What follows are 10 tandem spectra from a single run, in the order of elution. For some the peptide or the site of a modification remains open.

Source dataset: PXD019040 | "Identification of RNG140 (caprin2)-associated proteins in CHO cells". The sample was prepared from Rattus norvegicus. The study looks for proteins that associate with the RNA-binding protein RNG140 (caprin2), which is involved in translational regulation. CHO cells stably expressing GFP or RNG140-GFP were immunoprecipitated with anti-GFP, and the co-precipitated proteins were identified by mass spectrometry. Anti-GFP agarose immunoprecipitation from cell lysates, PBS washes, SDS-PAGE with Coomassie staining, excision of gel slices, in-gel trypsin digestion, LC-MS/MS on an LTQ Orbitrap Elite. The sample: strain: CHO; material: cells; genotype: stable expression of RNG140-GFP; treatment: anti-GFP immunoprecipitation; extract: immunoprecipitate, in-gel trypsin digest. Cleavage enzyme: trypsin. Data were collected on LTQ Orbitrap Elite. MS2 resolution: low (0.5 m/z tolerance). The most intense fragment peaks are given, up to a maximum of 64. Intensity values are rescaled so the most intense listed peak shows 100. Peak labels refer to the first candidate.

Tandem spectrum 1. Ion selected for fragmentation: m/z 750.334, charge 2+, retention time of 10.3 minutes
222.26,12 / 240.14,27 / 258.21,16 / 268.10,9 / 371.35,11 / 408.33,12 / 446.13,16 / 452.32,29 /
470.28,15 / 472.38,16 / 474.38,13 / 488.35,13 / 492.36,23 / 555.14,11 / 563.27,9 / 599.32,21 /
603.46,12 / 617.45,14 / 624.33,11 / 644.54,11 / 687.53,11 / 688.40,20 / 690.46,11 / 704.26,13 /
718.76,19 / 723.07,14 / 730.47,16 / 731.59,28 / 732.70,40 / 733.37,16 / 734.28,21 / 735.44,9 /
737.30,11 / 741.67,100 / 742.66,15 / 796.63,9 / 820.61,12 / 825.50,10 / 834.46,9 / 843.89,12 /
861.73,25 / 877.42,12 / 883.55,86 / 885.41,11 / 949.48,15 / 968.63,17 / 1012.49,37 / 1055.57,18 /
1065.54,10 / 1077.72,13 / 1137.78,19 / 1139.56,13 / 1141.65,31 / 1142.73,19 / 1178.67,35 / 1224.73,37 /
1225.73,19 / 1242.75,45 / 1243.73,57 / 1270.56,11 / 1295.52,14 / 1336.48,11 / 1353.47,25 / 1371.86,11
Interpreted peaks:
y4+: 492.36
y7+ +MLM(+15.99): 883.55
y8+ +E: 1012.49
y9+ +E: 1141.65
y10+ +T: 1242.75
b2+ +EK: 258.21
b4+ +TE: 488.35
b5+ +E: 617.45
b7+ +ML: 861.73
b9+ +M(+15.99)Q(+0.98): 1137.78
b10+ +S: 1224.73
y4-H2O+: 474.38
b2-H2O+: 240.14
b4-H2O+: 470.28
b5-H2O+: 599.32
b6-H2O+: 730.47
precursor-H2O++: 741.67
y9+ iso1: 1142.73
b10+ iso1: 1225.73
Sequences that fit: {"EKTEEMLM(+15.99)Q(+0.98)SEK": 0.90, "EKTEEM(+15.99)LMQ(+0.98)SEK": 0.05}
Bond coverage: 8 of 11

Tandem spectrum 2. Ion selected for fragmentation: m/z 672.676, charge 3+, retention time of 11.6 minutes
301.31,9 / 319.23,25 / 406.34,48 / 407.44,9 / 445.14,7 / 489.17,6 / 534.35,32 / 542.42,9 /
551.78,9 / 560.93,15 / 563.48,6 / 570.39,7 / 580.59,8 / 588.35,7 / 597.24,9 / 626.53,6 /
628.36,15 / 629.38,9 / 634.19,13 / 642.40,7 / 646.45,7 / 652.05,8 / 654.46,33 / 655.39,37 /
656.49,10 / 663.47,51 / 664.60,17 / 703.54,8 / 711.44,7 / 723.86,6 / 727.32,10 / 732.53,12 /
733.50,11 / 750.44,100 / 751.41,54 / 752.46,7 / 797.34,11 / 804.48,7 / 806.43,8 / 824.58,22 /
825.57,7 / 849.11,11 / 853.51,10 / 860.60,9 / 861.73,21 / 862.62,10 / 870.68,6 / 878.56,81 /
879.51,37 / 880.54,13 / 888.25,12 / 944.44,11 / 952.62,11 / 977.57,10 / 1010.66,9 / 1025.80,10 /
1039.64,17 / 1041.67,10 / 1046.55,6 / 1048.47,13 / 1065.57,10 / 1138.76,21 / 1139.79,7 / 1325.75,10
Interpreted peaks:
y3+ +GSR: 319.23
y4+ +S: 406.34
y5+ +Q: 534.35
y6+ +E: 663.47
y7+ +S: 750.44
y8+ +Q: 878.56
y9+ +V: 977.57
y17++: 888.25
y18++ +L: 944.44
b6+: 580.59
b8+ +W(+15.99)A: 853.51
b9+ +V: 952.62
b10+ +S: 1039.64
b11+ +V: 1138.76
b12++ +Q: 634.19
y3-H2O+: 301.31
y6-NH3+: 646.45
y10-H2O+: 1046.55
b6-NH3+: 563.48
b11-H2O++: 560.93
y4+ iso1: 407.44
y6+ iso1: 664.60
y7+ iso1: 751.41
y8+ iso1: 879.51
b11+ iso1: 1139.79
Sequences that fit: {"KLPPGSW(+15.99)AVSVQSEQSGSR": 0.55, "KLPP(+15.99)GSWAVSVQSEQSGSR": 0.15}

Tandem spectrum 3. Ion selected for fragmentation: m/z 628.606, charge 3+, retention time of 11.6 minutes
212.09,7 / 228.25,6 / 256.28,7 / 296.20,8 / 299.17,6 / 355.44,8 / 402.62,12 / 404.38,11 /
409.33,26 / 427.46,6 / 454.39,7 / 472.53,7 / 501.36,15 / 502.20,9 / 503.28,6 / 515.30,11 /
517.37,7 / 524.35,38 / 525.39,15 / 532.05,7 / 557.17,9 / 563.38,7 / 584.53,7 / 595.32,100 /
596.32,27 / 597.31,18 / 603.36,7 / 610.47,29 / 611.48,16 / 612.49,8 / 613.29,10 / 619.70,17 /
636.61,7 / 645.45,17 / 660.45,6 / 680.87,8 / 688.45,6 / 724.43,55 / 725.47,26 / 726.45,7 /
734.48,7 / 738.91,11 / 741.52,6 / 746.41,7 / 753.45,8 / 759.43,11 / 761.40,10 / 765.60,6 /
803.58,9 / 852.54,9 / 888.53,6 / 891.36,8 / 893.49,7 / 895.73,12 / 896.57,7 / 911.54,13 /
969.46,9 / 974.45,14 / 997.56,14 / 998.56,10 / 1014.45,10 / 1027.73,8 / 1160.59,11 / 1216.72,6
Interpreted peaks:
y3+ +YAR: 409.33
y4+ +D: 524.35
y5+ +A: 595.32
y6+ +E: 724.43
y8+ +SW: 997.56
y9++ +Q: 563.38
b4+: 501.36
b6+ +EE: 759.43
b8+ +QS: 974.45
b9+ +W: 1160.59
b10++ +E: 645.45
b11++ +A: 680.87
y2-H2O+: 228.25
y7-NH3+: 893.49
b5-NH3+: 613.29
y4+ iso1: 525.39
y5+ iso1: 596.32
y6+ iso1: 725.47
y8+ iso1: 998.56
Sequences that fit: {"KQ(+0.98)ENEEQSWEADYAR": 0.50, "KQEN(+0.98)EEQSWEADYAR": 0.45}

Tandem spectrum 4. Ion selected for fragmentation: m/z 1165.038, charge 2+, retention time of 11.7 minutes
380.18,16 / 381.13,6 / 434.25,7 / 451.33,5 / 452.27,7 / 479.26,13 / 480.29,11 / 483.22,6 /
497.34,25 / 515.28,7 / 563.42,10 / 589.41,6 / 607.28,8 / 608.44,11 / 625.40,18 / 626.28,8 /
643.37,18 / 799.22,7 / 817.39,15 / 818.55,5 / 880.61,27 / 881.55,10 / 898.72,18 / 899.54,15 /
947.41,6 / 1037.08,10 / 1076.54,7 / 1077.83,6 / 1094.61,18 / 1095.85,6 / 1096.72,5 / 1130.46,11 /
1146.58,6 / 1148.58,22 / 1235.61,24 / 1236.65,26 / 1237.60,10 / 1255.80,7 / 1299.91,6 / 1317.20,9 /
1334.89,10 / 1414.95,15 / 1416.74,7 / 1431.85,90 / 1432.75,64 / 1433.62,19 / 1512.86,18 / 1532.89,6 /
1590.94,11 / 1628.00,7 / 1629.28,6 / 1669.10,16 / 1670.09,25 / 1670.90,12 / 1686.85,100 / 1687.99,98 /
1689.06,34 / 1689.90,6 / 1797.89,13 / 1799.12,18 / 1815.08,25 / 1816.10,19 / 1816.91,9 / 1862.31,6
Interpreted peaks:
y5+: 589.41
y7+ +NN: 817.39
y9+ +W(+15.99)E: 1148.58
y10+ +S: 1235.61
y12+ +PV: 1431.85
y13+ +T: 1532.89
y15+ +PG: 1686.85
y16+ +Q: 1815.08
b5+: 515.28
b6+ +Q: 643.37
b11+: 1094.61
b14+ +SW(+15.99)E: 1512.86
y9-H2O+: 1130.46
y16-NH3+: 1797.89
b5-H2O+: 497.34
b6-H2O+: 625.40
b9-H2O+: 880.61
b11-H2O+: 1076.54
y7+ iso1: 818.55
y12+ iso1: 1432.75
y15+ iso1: 1687.99
y16+ iso1: 1816.10
Sequences that fit: {"EQASVQPGTPVSW(+15.99)ENNAENQK": 0.40}

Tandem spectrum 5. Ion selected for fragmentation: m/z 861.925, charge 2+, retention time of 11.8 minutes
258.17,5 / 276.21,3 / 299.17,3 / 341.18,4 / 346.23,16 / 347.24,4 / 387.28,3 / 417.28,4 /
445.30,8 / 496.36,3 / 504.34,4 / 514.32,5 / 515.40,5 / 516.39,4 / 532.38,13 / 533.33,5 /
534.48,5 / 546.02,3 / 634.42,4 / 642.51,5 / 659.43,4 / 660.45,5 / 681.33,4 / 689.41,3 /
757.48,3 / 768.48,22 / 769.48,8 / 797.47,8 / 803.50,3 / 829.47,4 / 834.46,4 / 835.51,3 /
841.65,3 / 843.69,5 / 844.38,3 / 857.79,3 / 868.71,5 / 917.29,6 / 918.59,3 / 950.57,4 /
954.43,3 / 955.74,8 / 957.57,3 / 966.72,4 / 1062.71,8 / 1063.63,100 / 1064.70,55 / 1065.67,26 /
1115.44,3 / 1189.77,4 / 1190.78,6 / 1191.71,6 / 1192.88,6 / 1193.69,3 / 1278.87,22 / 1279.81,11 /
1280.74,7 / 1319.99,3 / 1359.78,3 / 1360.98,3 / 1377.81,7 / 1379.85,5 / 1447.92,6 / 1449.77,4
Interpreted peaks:
y2+ +EK: 276.21
y5+ +FEQ(+0.98): 681.33
y6+ +S: 768.48
y8+ +VV: 966.72
y9+ +P: 1063.63
y11+ +SK: 1278.87
y12+ +V: 1377.81
b3+ +SQ(+0.98)E: 346.23
b4+ +V: 445.30
b5+ +S: 532.38
b6+ +K: 660.45
b7+ +P: 757.48
b9+ +VV: 955.74
b11+ +SF: 1189.77
b13+ +EQ(+0.98): 1447.92
y2-H2O+: 258.17
y3-H2O+: 387.28
y12-H2O+: 1359.78
b5-H2O+: 514.32
b6-H2O+: 642.51
a4+: 417.28
a5+: 504.34
b5+ iso1: 533.33
y6+ iso1: 769.48
y9+ iso1: 1064.70
y11+ iso1: 1279.81
Sequences that fit: {"SQ(+0.98)EVSKPVVSFEQ(+0.98)EK": 0.95}
Bond coverage: 9 of 14

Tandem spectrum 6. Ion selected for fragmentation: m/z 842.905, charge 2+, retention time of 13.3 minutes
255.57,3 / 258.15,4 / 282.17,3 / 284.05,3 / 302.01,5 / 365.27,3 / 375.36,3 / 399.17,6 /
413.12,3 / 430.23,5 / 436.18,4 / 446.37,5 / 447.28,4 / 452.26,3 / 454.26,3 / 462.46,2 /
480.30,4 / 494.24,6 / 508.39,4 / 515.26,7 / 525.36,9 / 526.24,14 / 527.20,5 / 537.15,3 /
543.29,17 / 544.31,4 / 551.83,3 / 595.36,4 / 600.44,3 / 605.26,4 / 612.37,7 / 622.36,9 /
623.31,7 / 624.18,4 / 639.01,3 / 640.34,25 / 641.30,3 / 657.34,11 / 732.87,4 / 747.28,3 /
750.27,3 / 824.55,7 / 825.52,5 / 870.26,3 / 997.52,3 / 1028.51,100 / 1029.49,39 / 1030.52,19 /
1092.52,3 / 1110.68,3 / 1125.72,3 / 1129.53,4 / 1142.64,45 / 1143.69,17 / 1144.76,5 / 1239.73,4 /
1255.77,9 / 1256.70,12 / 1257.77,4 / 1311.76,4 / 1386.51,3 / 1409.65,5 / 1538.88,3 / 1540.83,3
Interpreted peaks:
y3+ +VEK: 375.36
y4+ +A: 446.37
y9+: 1028.51
y10+ +N: 1142.64
y11+ +L: 1255.77
b3+ +N(+0.98)GE: 302.01
b4+ +Q: 430.23
b5+ +L: 543.29
b6+ +N: 657.34
b9+ +PDQ: 997.52
b10+ +L: 1110.68
b11+ +E: 1239.73
b13+ +AV: 1409.65
b14+ +E: 1538.88
y2-H2O+: 258.15
y10-NH3+: 1125.72
b3-H2O+: 284.05
b4-NH3+: 413.12
b5-H2O+: 525.36
b5-NH3+: 526.24
b6-NH3+: 640.34
b10-H2O+: 1092.52
a5+: 515.26
b5-NH3+ iso1: 527.20
b5+ iso1: 544.31
b6-NH3+ iso1: 641.30
y9+ iso1: 1029.49
y10+ iso1: 1143.69
Sequences that fit: {"N(+0.98)GEQLNPDQLEAVEK": 0.90}
Bond coverage: 10 of 14

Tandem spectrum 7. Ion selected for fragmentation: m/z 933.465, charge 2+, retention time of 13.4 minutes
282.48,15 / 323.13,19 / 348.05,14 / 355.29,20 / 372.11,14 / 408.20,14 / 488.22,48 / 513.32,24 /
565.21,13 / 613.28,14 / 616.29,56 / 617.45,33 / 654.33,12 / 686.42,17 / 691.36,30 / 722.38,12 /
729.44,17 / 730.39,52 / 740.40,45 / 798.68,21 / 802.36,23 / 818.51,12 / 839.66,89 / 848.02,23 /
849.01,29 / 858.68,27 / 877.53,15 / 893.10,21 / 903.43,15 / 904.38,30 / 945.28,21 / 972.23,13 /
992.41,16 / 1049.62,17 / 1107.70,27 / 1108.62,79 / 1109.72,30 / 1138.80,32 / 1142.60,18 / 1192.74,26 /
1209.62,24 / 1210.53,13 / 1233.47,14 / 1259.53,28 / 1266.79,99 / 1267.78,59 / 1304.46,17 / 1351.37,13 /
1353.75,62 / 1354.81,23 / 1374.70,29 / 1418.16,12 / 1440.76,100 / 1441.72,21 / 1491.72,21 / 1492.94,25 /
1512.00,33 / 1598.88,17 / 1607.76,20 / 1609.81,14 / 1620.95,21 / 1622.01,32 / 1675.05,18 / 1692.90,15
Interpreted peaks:
y4+: 488.22
y5+ +Q: 616.29
y6+ +L: 729.44
y7+ +Q(+0.98): 858.68
y9+ +YS: 1108.62
y10+ +T: 1209.62
y11+ +G: 1266.79
y12+ +S: 1353.75
y13+ +S: 1440.76
y14+ +A: 1512.00
y15+ +S: 1598.88
b4+: 355.29
b6+ +AS: 513.32
b15+: 1491.72
b16+ +Q(+0.98): 1620.95
y10-NH3+: 1192.74
y16-H2O++: 839.66
b5-H2O+: 408.20
b9-H2O+: 740.40
b10-H2O+: 903.43
b13-NH3+: 1233.47
y9+ iso1: 1109.72
y10+ iso1: 1210.53
y11+ iso1: 1267.78
y12+ iso1: 1354.81
y13+ iso1: 1441.72
Sequences that fit: {"GLPSASSGTYSQ(+0.98)LQLQ(+0.98)AR": 0.75, "GLPSASSGTYSQLQ(+0.98)LQ(+0.98)AR": 0.20}

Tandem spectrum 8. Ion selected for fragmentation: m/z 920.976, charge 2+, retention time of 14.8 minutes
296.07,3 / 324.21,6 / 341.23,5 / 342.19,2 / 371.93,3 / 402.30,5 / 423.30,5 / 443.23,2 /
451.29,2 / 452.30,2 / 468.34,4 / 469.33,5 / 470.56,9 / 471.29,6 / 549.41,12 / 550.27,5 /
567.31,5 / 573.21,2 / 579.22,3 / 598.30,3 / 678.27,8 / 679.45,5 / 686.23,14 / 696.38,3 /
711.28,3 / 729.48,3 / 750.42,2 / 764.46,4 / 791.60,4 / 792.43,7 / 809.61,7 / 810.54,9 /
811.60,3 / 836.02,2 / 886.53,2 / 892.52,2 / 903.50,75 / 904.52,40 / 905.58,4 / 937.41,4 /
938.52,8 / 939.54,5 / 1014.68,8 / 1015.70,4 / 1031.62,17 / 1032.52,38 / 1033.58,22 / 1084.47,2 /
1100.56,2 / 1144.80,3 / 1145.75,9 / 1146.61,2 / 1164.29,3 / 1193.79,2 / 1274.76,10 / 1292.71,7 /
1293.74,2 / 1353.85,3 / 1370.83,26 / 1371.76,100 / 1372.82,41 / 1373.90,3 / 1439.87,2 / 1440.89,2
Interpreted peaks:
y3+ +LNR: 402.30
y7+: 903.50
y8+ +Q(+0.98): 1032.52
y9+ +I: 1145.75
y10+ +E: 1274.76
y11+ +P: 1371.76
y11++: 686.23
y12++ +Q: 750.42
b4+: 470.56
b5+ +P: 567.31
b6+ +E: 696.38
b7+ +I: 809.61
b8+ +Q(+0.98): 938.52
b11+ +PQE: 1292.71
b12+ +F: 1439.87
y7-NH3+: 886.53
y8-H2O+: 1014.68
y11-H2O+: 1353.85
b3-H2O+: 324.21
b7-H2O+: 791.60
b7-NH3+: 792.43
y4+ or b5-H2O+: 549.41
y5+ or b6-H2O+: 678.27
y7+ iso1: 904.52
b8+ iso1: 939.54
y8+ iso1: 1033.58
b11+ iso1: 1293.74
y11+ iso1: 1372.82
b12+ iso1: 1440.89
Sequences that fit: {"ELVQPEIQ(+0.98)PQEFLNR": 0.65, "ELVQPEIQPQ(+0.98)EFLNR": 0.30}

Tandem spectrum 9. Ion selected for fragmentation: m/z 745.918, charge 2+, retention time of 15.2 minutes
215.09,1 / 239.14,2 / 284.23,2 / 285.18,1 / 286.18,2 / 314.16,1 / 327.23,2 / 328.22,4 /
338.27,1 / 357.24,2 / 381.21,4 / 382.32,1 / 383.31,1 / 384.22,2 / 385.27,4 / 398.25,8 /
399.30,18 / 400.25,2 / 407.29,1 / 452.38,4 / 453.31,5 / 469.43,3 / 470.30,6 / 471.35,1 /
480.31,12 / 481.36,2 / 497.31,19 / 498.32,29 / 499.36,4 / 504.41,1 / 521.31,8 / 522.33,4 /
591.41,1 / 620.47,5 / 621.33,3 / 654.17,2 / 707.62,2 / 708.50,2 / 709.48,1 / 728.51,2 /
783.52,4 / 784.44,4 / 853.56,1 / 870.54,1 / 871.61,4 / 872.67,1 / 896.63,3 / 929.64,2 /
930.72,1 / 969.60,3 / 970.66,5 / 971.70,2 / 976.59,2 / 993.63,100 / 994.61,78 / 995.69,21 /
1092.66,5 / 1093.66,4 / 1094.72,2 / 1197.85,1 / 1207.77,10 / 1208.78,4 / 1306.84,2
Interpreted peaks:
y3+ +LM(+15.99)K: 407.29
y4+ +N: 521.31
y5+ +V: 620.47
y6+ +Y: 783.52
y7+ +L: 896.63
y8+ +P: 993.63
y8++: 497.31
y9+ +V: 1092.66
y10+ +N(+0.98): 1207.77
b4+: 399.30
b5+ +V: 498.32
b7+ +PL: 708.50
b8+ +Y: 871.61
b9+ +V: 970.66
y8-NH3+: 976.59
b4-H2O+: 381.21
b5-H2O+: 480.31
a5+: 470.30
b4+ iso1: 400.25
b5+ iso1: 499.36
b7+ iso1: 709.48
b8+ iso1: 872.67
b9+ iso1: 971.70
y8+ iso1: 994.61
y10+ iso1: 1208.78
Sequences that fit: {"LAVN(+0.98)VPLYVNLM(+15.99)K": 0.95}
Bond coverage: 8 of 12

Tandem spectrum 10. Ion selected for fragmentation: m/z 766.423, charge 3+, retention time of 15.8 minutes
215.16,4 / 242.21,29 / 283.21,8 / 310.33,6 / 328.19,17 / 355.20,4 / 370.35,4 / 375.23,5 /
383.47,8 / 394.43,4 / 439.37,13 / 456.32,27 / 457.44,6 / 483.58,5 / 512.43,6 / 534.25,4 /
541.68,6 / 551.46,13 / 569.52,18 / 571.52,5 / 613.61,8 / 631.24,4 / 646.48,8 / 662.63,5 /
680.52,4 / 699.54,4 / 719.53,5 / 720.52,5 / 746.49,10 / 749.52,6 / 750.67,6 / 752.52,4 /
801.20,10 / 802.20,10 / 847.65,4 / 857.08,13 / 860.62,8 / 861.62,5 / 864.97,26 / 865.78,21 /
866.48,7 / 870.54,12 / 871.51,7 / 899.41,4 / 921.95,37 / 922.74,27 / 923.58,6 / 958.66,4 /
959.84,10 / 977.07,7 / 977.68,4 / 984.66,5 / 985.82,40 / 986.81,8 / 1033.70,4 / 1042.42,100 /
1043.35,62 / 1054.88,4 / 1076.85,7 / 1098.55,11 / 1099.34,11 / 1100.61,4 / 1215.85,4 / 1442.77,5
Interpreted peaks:
y3+ +VQ(+0.98)K: 375.23
y4+ +H: 512.43
y7+ +TQE: 870.54
y10++ +QNL: 613.61
y12++ +VL: 719.53
y13++ +Y: 801.20
y14++ +Q: 864.97
y15++ +I: 921.95
y16++ +Q: 985.82
y17++ +L: 1042.42
y18++ +I: 1098.55
b2+ +TI: 215.16
b3+ +L: 328.19
b4+ +Q: 456.32
b5+ +I: 569.52
b7+ +QY: 860.62
b8+ +V: 959.84
y6-NH3+: 752.52
b3-H2O+: 310.33
b4-NH3+: 439.37
b5-H2O+: 551.46
b6-NH3+: 680.52
b4+ iso1: 457.44
b7+ iso1: 861.62
y7+ iso1: 871.51
Sequences that fit: {"TILQIQYVLQNLTQEHVQ(+0.98)K": 0.90, "TILQIQYVLQNLTQ(+0.98)EHVQK": 0.05}
Bond coverage: 12 of 18